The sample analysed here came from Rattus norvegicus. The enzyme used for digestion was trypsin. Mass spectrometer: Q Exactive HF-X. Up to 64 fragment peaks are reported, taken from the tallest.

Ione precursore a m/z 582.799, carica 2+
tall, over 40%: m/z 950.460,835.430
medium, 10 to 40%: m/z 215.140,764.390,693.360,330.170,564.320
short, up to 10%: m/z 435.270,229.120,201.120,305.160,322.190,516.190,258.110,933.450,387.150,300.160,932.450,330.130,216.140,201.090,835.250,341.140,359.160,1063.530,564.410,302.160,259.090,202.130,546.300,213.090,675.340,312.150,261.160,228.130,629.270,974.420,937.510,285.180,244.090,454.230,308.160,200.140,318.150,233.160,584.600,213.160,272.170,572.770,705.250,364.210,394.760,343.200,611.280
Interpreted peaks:
322.190  y2
435.270  y3
564.320  y4
693.360  y5
764.390  y6
835.430  y7
950.460  y8
1063.530  y9
215.140  b2
330.170  b3
305.160  y2-17
546.300  y4-18
675.340  y5-18
932.450  y8-18
312.150  b3-18
454.230  b5-18
229.120  int(LD)
258.110  int(DAA)
261.160  int(IF)
330.130  int(AEE)
387.150  int(DAAE)
Call: TLDAAEEIFR [confident, 99%]
Elemental formula: C51H81N13O18; Calculated monoisotopic mass: 1163.5823 Da; Intensity explained: 83%; Order taken from the database: F9-R10